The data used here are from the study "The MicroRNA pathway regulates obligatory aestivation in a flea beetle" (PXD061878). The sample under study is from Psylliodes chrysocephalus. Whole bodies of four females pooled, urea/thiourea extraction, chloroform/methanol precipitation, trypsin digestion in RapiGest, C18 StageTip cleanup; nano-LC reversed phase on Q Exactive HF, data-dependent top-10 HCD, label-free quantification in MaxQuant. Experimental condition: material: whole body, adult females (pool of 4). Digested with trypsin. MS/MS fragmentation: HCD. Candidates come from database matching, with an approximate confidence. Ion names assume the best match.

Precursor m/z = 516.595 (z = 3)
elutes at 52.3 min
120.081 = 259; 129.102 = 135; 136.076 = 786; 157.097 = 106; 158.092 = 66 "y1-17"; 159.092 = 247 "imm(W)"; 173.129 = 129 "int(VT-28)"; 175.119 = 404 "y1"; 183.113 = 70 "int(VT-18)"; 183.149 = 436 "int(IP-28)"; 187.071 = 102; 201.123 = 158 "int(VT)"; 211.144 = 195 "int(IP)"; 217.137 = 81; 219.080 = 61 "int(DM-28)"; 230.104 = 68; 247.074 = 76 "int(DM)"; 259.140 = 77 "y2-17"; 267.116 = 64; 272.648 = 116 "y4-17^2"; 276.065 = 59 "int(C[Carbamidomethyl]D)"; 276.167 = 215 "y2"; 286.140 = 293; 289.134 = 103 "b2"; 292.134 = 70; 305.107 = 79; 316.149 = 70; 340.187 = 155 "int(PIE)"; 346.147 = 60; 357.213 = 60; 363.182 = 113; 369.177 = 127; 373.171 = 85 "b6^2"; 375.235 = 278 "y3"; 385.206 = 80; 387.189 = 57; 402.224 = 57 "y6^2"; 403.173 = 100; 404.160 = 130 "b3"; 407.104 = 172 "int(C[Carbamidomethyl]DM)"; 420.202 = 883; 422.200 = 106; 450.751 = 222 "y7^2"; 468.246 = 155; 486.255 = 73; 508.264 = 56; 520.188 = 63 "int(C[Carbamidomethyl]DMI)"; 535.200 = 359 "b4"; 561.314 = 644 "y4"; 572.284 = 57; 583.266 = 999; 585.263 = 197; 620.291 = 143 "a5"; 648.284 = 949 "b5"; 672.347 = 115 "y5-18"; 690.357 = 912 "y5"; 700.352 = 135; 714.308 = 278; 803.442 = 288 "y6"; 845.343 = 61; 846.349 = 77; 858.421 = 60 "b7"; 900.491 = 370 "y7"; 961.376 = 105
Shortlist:
1) KC[Carbamidomethyl]DMIPIEWVTR: firm, 99%
Calculated monoisotopic mass: 1546.7636 Da
Intensity explained: 56%
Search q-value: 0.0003
Protein's organism: Psylliodes chrysocephalus
Measured neutral mass: 1546.763 Da